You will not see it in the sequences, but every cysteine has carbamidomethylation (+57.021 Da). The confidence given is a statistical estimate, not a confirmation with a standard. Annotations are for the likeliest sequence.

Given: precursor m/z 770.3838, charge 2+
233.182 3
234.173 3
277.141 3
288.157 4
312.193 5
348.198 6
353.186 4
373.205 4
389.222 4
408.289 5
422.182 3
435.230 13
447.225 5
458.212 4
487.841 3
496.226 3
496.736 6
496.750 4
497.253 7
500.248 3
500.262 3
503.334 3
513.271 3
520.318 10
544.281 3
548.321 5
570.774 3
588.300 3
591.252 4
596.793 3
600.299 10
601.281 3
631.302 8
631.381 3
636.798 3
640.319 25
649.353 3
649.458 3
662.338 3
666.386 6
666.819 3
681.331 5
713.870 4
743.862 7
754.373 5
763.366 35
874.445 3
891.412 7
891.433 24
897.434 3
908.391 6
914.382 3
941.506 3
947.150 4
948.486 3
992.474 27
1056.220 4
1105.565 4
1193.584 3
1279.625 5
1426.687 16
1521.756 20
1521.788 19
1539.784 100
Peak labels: 600.30 -> y5; 763.37 -> y6; 891.41 -> y7; 992.47 -> y8; 496.74 -> y8++; 1105.57 -> y9; 596.79 -> y10++; 1279.63 -> y11; 640.32 -> y11++; 1426.69 -> y12; 348.20 -> b3; 435.23 -> b4; 548.32 -> b5; 649.35 -> b6; 496.23 -> y4-NH3; 544.28 -> y9-H2O++; 631.30 -> y11-H2O++; 520.32 -> a5
Putative IDs:
1. LFSSLTQYSSNHR	99%
Theoretical neutral mass: 1538.7478 Da
Mass error: +3.4 ppm
Matched intensity: 37%
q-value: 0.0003
Measured neutral mass: 1538.753 Da

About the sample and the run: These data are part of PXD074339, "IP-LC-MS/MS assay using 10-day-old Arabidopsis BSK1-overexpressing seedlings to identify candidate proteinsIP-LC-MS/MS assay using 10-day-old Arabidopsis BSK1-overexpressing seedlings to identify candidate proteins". Organism: Arabidopsis thaliana. Proteins were digested with trypsin. Instrument: timsTOF Pro (fragmentation by CID).